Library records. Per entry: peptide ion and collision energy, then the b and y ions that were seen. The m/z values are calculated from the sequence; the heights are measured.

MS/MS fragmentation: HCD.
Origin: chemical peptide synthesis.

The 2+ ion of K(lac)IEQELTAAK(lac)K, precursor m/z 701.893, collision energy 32
147.113 27 y(1)
314.207 51 b(2)
347.229 32 y(2)
418.266 33 y(3)
480.772 1 y(8)++
489.303 24 y(4)
571.309 5 b(4)
590.351 29 y(5)
700.351 10 b(5)
703.435 35 y(6)
813.435 3 b(6)
832.477 35 y(7)
914.483 1 b(7)
960.536 24 y(8)
985.520 1 b(8)
1056.557 2 b(9)
1089.579 100 y(9)
1202.663 14 y(10)

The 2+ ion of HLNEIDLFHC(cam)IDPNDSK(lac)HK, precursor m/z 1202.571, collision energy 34
251.150 50 b(2)
284.172 20 y(2)
494.236 13 b(4)
571.320 20 y(4)
722.347 32 b(6)
897.442 100 y(7)
982.499 17 b(8)

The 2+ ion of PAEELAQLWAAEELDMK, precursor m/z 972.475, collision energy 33
147.113 21 y(1)
169.097 58 b(2)
278.153 34 y(2)
298.140 81 b(3)
393.180 19 y(3)
427.182 100 b(4)
506.264 24 y(4)
540.266 39 b(5)
611.304 23 b(6)
635.307 25 y(5)
739.362 38 b(7)
764.349 23 y(6)
835.387 39 y(7)
852.446 18 b(8)
906.424 65 y(8)
1038.526 7 b(9)
1092.503 86 y(9)
1205.587 50 y(10)
1333.646 21 y(11)
1404.683 48 y(12)
1517.767 16 y(13)
1646.809 4 y(14)
1775.852 5 y(15)

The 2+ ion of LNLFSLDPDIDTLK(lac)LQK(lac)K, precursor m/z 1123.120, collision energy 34
147.113 3 y(1)
228.134 100 b(2)
341.218 39 b(3)
347.229 16 y(2)
475.287 10 y(3)
488.287 3 b(4)
575.319 4 b(5)
588.372 23 y(4)
688.403 2 b(6)
721.909 2 y(11)++
788.488 22 y(5)
901.572 7 y(6)
1002.619 12 y(7)
1117.646 13 y(8)
1230.730 6 y(9)
1345.757 4 y(10)
1442.810 47 y(11)
1557.837 9 y(12)
1757.953 5 y(14)

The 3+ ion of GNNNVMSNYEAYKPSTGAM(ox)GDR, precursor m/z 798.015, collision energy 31
172.072 15 b(2)
175.119 36 y(1)
286.115 14 b(3)
347.167 6 y(3)
400.158 8 b(4)
454.201 26 y(9)++
499.226 19 b(5)
518.248 15 y(10)++
630.266 2 b(6)
635.298 4 y(12)++
699.820 10 y(13)++
723.309 3 y(7)
743.325 1 b(13)++
781.351 26 y(14)++
838.373 6 y(15)++
881.889 60 y(16)++
907.394 100 y(9)
947.409 77 y(17)++
994.405 1 b(9)
996.943 6 y(18)++
1035.489 17 y(10)
1053.965 3 y(19)++
1194.484 2 b(11)
1198.552 18 y(11)
1269.589 4 y(12)
1357.548 2 b(12)
1561.695 1 y(14)

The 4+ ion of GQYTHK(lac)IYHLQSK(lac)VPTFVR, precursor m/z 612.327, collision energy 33
175.119 11 y(1)
186.087 8 b(2)
274.187 3 y(2)
310.182 25 y(5)++
349.151 2 b(3)
421.256 12 y(3)
522.303 17 y(4)
587.257 2 b(5)
600.793 9 b(9)++
619.356 100 y(5)
657.336 11 b(10)++
718.425 4 y(6)
721.365 24 b(11)++
764.881 24 b(12)++
787.373 4 b(6)
864.939 6 b(13)++
900.457 8 b(7)
914.473 3 b(14)++
1005.573 2 y(8)
1063.521 6 b(8)
1200.580 5 b(9)
1313.664 4 b(10)
1441.722 1 b(11)
1528.754 2 b(12)

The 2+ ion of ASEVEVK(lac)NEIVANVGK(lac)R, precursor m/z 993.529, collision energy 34
159.076 9 b(2)
175.119 30 y(1)
288.119 39 b(3)
375.235 5 y(2)
387.187 22 b(4)
432.257 41 y(3)
516.230 28 b(5)
531.325 16 y(4)
615.298 10 b(6)
645.368 34 y(5)
716.405 80 y(6)
815.473 73 y(7)
928.557 57 y(8)
929.457 3 b(8)
1057.600 33 y(9)
1058.500 8 b(9)
1171.643 99 y(10)
1371.759 100 y(11)
1470.828 35 y(12)
1599.870 29 y(13)

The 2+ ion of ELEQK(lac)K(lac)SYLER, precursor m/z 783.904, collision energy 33
175.119 40 y(1)
243.134 28 b(2)
304.162 30 y(2)
372.177 6 b(3)
417.246 24 y(3)
434.232 2 y(6)++
500.235 2 b(4)
534.290 8 y(7)++
580.309 27 y(4)
598.320 3 y(8)++
667.341 98 y(5)
700.351 5 b(5)
867.457 100 y(6)
1067.573 67 y(7)
1195.632 39 y(8)
1324.674 34 y(9)

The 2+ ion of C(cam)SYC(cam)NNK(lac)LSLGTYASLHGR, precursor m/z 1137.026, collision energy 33
175.119 8 y(1)
232.140 28 y(2)
369.199 28 y(3)
482.283 11 y(4)
569.315 17 y(5)
640.353 15 y(6)
685.207 6 b(5)
799.250 5 b(6)
803.416 18 y(7)
904.464 13 y(8)
961.485 65 y(9)
1074.569 33 y(10)
1161.601 100 y(11)
1274.685 67 y(12)
1474.801 16 y(13)
1588.844 13 y(14)
1702.887 10 y(15)

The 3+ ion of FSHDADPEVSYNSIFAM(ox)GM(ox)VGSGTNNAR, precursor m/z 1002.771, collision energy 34
175.119 39 y(1)
246.156 6 y(2)
360.199 5 y(3)
372.167 5 b(3)
474.242 8 y(4)
487.194 15 b(4)
558.231 5 b(5)
632.311 22 y(6)
673.258 57 b(6)
719.343 16 y(7)
725.299 6 b(13)++
776.365 100 y(8)
875.433 53 y(9)
899.353 22 b(8)
998.421 36 b(9)
1022.468 8 y(10)
1079.490 26 y(11)
1085.453 11 b(10)
1226.525 8 y(12)
1248.517 7 b(11)
1297.562 12 y(13)
1444.631 7 y(14)
1449.592 7 b(13)
1562.676 7 b(14)